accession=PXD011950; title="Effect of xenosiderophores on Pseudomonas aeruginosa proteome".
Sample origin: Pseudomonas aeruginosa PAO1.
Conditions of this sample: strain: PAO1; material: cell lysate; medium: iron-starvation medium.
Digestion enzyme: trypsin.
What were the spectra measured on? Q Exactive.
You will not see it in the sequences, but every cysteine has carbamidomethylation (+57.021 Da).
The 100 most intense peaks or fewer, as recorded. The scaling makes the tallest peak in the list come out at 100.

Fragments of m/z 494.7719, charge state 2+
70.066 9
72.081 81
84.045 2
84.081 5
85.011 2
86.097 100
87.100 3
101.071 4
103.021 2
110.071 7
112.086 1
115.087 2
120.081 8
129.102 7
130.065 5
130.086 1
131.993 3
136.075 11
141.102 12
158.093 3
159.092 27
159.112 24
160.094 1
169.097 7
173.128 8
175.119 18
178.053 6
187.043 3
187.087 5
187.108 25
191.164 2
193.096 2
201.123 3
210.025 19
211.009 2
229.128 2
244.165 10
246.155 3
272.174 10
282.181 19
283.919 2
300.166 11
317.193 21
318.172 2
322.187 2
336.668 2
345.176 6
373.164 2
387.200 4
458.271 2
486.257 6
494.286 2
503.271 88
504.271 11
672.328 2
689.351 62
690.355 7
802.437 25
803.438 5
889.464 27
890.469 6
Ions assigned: 86.097 is imm L/I; 503.271 is y4; 72.081 is imm V; 689.351 is y5; 889.464 is y7; 159.092 is imm W; 802.437 is y6; 187.108 is b2; 159.112 is a2; 317.193 is y3; 282.181 is b3-18; 175.119 is y1; 300.166 is y3-17; 504.271 is y4 13C; 173.128 is int. SL-28; 690.355 is y5 13C; 169.097 is b2-18; 890.469 is y7 13C; 345.176 is y5(2+); 486.257 is p-17(2+); 803.438 is y6 13C; 387.200 is int. SLW; 246.155 is y2; 158.093 is y1-17; 87.100 is imm L/I 13C; 201.123 is int. SL; 336.668 is y5-17(2+); 373.164 is int. WW; 229.128 is y2-17; 672.328 is y5-17; 160.094 is imm W 13C; 112.086 is imm R-17
Putative IDs: {"VSLWWAAR": 0.99}
Modifications: none
Share of listed intensity explained: 81%
Bond coverage: 7 of 7
Protein match: Pyoverdine synthetase D (pvdD, Q9I182)
Location: 2386-2393